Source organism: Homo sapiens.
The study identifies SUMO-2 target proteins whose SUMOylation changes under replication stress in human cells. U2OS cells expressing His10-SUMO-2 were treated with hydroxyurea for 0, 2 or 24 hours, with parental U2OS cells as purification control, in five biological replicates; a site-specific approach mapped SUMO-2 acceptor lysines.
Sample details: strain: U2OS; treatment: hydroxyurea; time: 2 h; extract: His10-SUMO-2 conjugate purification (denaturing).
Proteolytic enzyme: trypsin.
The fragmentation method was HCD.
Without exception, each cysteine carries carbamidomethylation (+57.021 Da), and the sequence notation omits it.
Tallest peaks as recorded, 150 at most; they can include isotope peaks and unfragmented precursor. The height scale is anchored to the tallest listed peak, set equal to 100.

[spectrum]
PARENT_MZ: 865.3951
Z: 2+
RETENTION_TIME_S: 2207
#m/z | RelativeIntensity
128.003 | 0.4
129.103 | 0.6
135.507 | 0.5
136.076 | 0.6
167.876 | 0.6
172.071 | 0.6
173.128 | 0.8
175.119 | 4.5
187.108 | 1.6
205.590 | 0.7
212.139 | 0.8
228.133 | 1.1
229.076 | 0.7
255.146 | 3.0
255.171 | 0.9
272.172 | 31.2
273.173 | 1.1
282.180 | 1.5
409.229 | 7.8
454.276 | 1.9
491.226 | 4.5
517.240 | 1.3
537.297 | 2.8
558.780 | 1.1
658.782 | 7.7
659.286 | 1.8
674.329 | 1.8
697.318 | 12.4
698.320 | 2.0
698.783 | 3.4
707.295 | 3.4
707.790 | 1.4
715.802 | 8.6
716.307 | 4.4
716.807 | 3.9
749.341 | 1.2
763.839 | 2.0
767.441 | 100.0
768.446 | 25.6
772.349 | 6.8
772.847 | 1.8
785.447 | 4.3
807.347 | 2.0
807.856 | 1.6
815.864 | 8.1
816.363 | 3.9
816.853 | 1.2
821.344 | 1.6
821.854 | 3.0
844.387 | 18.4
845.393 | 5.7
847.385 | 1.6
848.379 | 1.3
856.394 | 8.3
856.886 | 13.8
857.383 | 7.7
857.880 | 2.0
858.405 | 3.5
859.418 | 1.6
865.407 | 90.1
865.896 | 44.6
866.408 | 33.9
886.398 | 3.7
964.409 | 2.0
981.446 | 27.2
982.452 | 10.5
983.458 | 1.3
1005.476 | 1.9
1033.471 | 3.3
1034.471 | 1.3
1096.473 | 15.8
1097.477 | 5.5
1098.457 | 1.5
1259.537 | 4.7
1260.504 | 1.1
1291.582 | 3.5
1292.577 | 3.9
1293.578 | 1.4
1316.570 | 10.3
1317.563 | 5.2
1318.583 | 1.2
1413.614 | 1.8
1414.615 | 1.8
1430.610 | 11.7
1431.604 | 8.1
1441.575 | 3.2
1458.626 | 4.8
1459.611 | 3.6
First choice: VSINGYDHFCQHPR [99%]
Calculated monoisotopic mass: 1728.7791 Da
Precursor mass error: -2.0 ppm
Protein: E3 ubiquitin-protein ligase RNF216 (RNF216, Q9NWF9)
Residues: 705-718
Organism: Homo sapiens
Peak assignments: [(136.08, "Imm-Y"), (172.07, "int NG"), (175.12, "y1"), (187.11, "b2"), (228.13, "int IN"), (255.15, "y2-17"), (272.17, "y2"), (273.17, "y2 13C"), (282.18, "b3-18"), (409.23, "y3"), (491.23, "y7^2"), (517.24, "b9^2"), (537.30, "y4"), (658.78, "y10^2"), (659.29, "y10^2 13C"), (697.32, "y5"), (698.32, "y5 13C"), (707.30, "y11-17^2"), (707.79, "y11-17^2 13C"), (715.80, "y11^2"), (716.31, "y11^2 13C"), (716.81, "y11^2 13C2"), (749.34, "b7"), (763.84, "y12-17^2"), (772.35, "y12^2"), (772.85, "y12^2 13C"), (807.35, "y13-17^2"), (815.86, "y13^2"), (816.36, "y13^2 13C"), (844.39, "y6"), (845.39, "y6 13C"), (856.39, "prec-18^2"), (856.89, "prec-17^2"), (857.38, "prec-17^2 13C"), (857.88, "prec-17^2 13C2"), (858.41, "a8"), (886.40, "b8"), (964.41, "y7-17"), (981.45, "y7"), (982.45, "y7 13C"), (983.46, "y7 13C2"), (1005.48, "a9"), (1033.47, "b9"), (1034.47, "b9 13C"), (1096.47, "y8"), (1097.48, "y8 13C"), (1259.54, "y9"), (1316.57, "y10"), (1317.56, "y10 13C"), (1430.61, "y11"), (1431.60, "y11 13C"), (1441.58, "b12-17"), (1458.63, "b12")]